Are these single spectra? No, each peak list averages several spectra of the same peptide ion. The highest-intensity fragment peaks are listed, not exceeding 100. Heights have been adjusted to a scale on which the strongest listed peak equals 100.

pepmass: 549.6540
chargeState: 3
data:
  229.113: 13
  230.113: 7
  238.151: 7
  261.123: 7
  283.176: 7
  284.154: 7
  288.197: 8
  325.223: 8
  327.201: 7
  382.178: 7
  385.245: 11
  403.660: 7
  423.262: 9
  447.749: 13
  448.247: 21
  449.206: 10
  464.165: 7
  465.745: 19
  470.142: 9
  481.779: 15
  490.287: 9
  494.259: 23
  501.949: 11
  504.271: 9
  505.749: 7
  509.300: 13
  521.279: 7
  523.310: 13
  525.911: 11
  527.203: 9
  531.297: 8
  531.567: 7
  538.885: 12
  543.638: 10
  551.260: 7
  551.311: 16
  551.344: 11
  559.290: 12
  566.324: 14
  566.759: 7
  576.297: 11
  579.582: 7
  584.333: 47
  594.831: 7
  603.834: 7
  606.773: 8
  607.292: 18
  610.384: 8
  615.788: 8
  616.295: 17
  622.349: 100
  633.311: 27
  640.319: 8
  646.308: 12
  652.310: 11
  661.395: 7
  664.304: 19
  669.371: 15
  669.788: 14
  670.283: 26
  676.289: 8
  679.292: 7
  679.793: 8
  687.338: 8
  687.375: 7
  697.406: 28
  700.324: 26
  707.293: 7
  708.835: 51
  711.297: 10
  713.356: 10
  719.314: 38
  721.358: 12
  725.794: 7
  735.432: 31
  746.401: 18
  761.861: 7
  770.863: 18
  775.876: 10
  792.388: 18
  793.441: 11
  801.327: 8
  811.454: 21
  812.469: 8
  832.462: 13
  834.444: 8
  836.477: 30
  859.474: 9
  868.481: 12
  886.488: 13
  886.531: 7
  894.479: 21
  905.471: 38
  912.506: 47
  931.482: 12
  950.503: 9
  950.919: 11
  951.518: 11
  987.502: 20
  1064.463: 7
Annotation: [(423.262, "y3"), (551.311, "y5"), (622.349, "y6"), (735.432, "y7"), (836.477, "y8"), (950.503, "y9"), (325.223, "b3"), (584.333, "b6"), (697.406, "b7"), (811.454, "b8"), (912.506, "b9"), (669.371, "b14++"), (523.310, "y10-H2O++"), (566.324, "b6-H2O"), (284.154, "b6-NH3++"), (793.441, "b8-H2O"), (894.479, "b9-H2O"), (447.749, "b9-H2O++"), (448.247, "b9-NH3++"), (603.834, "b13-H2O++"), (543.638, "parent-H2O+++"), (812.469, "b8 isotope")]
Sequences that fit:
- KPVASTINTLAGALYK, probability 0.99
Modifications: none
Chemical formula: C75H127N19O22
Calculated monoisotopic mass: 1645.9403 Da
Backbone bonds with an ion: 9 of 15
Residues the ladder does not order: K1-V3, A4-T6, G12-A13, Y15-K16

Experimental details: Sample origin: Zea mays. Precursor fragmentation: CID.